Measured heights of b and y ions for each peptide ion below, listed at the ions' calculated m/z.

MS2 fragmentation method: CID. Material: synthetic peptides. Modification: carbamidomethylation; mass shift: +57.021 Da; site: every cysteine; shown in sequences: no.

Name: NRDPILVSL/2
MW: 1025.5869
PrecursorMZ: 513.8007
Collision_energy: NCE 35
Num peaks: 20
219.134 52 y2
242.119 1 b4^2
271.151 1 b2
298.661 1 b5^2
318.202 13 y3
355.203 5 b6^2
386.178 1 b3
404.737 41 b7^2
431.286 9 y4
448.253 98 b8^2
456.779 3 y8^2
483.231 1 b4
544.370 1 y5
596.315 9 b5
641.423 2 y6
709.399 28 b6
756.450 1 y7
808.468 100 b7
895.500 21 b8
912.551 1 y8

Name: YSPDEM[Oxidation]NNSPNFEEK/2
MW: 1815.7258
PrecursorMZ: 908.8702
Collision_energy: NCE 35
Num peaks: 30
276.155 1 y2
348.155 1 b3
405.198 1 y3
463.182 1 b4
552.266 1 y4
592.225 1 b5
613.261 1 y10^2
666.309 1 y5
677.783 1 y11^2
735.296 1 y12^2
739.260 1 b6
763.362 13 y6
783.822 100 y13^2
827.339 5 y14^2
850.394 8 y7
853.303 1 b7
964.437 2 y8
967.346 1 b8
1054.378 2 b9
1078.480 4 y9
1151.431 1 b10
1225.515 4 y10
1265.474 1 b11
1354.558 2 y11
1412.542 1 b12
1469.585 1 y12
1541.585 1 b13
1566.638 1 y13
1653.670 1 y14
1670.628 1 b14

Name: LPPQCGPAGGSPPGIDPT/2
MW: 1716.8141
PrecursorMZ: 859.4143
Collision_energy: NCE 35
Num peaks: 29
308.197 1 b3
332.145 15 y3
436.255 4 b4
445.229 1 y4
502.251 2 y5
596.286 9 b5
599.304 14 y6
653.308 9 b6
696.356 87 y7
750.360 10 b7
783.388 7 y8
821.397 22 b8
840.410 25 y9
878.419 6 b9
897.431 13 y10
935.440 8 b10
968.468 4 y11
1022.472 100 b11
1065.521 4 y12
1119.525 5 b12
1122.543 13 y13
1216.578 3 b13
1273.599 4 b14
1282.573 5 y14
1386.683 49 b15
1410.632 2 y15
1501.710 34 b16
1507.685 1 y16
1598.763 1 b17

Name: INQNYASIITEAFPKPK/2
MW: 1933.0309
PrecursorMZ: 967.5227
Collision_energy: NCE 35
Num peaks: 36
356.193 4 b3
372.261 6 y3
459.258 2 y8^2
469.313 34 y4
470.236 18 b4
515.800 1 y9^2
572.342 3 y10^2
616.382 39 y5
633.299 17 b5
651.377 2 y12^2
687.419 44 y6
704.336 13 b6
732.909 5 y13^2
789.930 10 y14^2
791.368 8 b7
816.461 30 y7
845.944 23 b15^2
853.959 55 y15^2
904.452 36 b8
910.981 26 y16^2
917.509 86 y8
1017.536 13 b9
1030.593 88 y9
1118.584 9 b10
1143.677 31 y10
1230.709 91 y11
1247.627 6 b11
1301.746 100 y12
1318.664 15 b12
1464.810 32 y13
1465.732 42 b13
1562.785 3 b14
1578.853 14 y14
1690.880 17 b15
1706.911 3 y15
1787.933 3 b16

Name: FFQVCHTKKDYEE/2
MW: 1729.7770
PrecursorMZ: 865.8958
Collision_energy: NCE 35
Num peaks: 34
277.103 1 y2
295.144 3 b2
406.195 1 y6^2
410.184 1 b6^2
423.203 10 b3
440.166 3 y3
522.271 4 b4
524.755 1 b8^2
525.249 1 y8^2
555.193 1 y4
588.803 4 b9^2
605.264 2 y9^2
646.316 8 b10^2
654.798 4 y10^2
682.302 3 b5
683.288 16 y5
718.827 11 y11^2
727.848 40 b11^2
792.362 100 y12^2
792.369 100 b12^2
811.383 13 y6
819.361 10 b6
912.431 12 y7
920.408 11 b7
1048.503 14 b8
1049.490 18 y8
1176.598 15 b9
1209.521 18 y9
1291.625 13 b10
1308.589 10 y10
1436.647 2 y11
1454.688 3 b11
1583.716 1 y12
1583.731 1 b12

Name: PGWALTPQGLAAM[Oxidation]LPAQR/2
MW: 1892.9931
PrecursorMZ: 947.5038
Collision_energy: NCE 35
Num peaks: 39
303.178 1 y2
341.161 3 b3
374.215 1 y3
412.198 7 b4
471.267 11 y4
522.287 1 y10^2
525.282 8 b5
584.352 5 y5
586.316 1 y11^2
626.330 14 b6
634.843 2 y12^2
685.366 1 y13^2
723.382 1 b7
731.387 4 y6
741.909 1 y14^2
777.427 1 y15^2
802.424 7 y7
851.441 2 b8
870.467 2 y16^2
873.461 11 y8
898.977 1 y17^2
908.462 1 b9
986.545 2 y9
1021.547 5 b10
1043.567 7 y10
1092.584 4 b11
1163.621 2 b12
1171.625 2 y11
1268.678 100 y12
1310.656 3 b13
1369.726 26 y13
1423.740 9 b14
1482.810 7 y14
1520.793 1 b15
1553.847 2 y15
1591.830 1 b16
1719.889 2 b17
1739.926 1 y16
1796.948 1 y17

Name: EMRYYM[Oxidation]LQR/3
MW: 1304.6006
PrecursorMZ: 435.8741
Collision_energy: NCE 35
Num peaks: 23
152.092 1 y2^2
175.119 12 y1
208.634 6 y3^2
209.099 1 b3^2
261.090 1 b2
282.152 23 y4^2
290.631 1 b4^2
303.178 34 y2
363.684 31 y5^2
372.163 2 b5^2
416.262 100 y3
417.191 27 b3
445.215 1 y6^2
445.680 1 b6^2
523.266 7 y7^2
563.297 42 y4
566.252 1 b8^2
580.255 1 b4
588.786 1 y8^2
726.360 21 y5
743.318 1 b5
890.354 1 b6
1003.438 1 b7

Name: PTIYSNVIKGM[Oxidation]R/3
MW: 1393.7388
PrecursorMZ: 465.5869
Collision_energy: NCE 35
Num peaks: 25
175.119 1 y1
199.108 8 b2
254.139 1 y4^2
310.681 2 y5^2
312.192 1 b3
322.154 1 y2
360.215 1 y6^2
379.176 7 y3
417.237 2 y7^2
460.753 1 y8^2
475.255 1 b4
507.271 8 y4
542.284 25 y9^2
562.287 1 b5
598.826 100 y10^2
610.821 1 b11^2
620.355 6 y5
649.350 58 y11^2
676.330 2 b6
719.423 1 y6
775.398 4 b7
833.466 1 y7
888.483 1 b8
920.498 1 y8
1083.562 1 y9

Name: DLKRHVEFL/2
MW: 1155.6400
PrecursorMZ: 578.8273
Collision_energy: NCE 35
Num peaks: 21
229.118 2 b2
257.161 1 b4^2
279.170 16 y2
322.674 1 y5^2
325.690 1 b5^2
357.213 1 b3
375.224 4 b6^2
408.213 3 y3
439.746 29 b7^2
464.772 22 y7^2
507.281 1 y4
513.280 100 b8^2
513.314 100 b4
521.314 76 y8^2
644.340 6 y5
650.373 10 b5
749.442 25 b6
800.441 11 y6
878.484 21 b7
928.536 3 y7
1025.553 1 b8

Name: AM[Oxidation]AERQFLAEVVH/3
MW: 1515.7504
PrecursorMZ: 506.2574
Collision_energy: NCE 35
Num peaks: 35
156.077 3 y1
219.080 6 b2
242.132 1 y4^2
255.145 2 y2
277.650 2 y5^2
288.134 1 b5^2
290.117 1 b3
334.192 3 y6^2
352.163 4 b6^2
354.214 4 y3
407.727 2 y7^2
419.159 1 b4
425.697 18 b7^2
482.239 46 b8^2
483.256 22 y4
517.758 2 b9^2
549.806 3 y9^2
554.293 58 y5
575.261 2 b5
582.279 7 b10^2
614.328 11 y10^2
631.814 6 b11^2
649.846 100 y11^2
667.377 20 y6
681.348 1 b12^2
703.319 4 b6
723.364 4 y12^2
814.446 2 y7
850.388 7 b7
942.504 1 y8
963.472 2 b8
1034.509 1 b9
1098.605 1 y9
1163.551 1 b10
1262.620 1 b11

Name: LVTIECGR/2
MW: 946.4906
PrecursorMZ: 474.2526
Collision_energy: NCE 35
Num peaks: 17
175.119 1 y1
213.160 28 b2
232.140 1 y2
261.110 1 y4^2
314.207 9 b3
317.652 1 y5^2
368.176 18 y6^2
392.171 7 y3
417.711 1 y7^2
427.292 5 b4
521.214 23 y4
556.334 3 b5
634.298 12 y5
716.365 1 b6
735.345 100 y6
773.386 1 b7
834.414 1 y7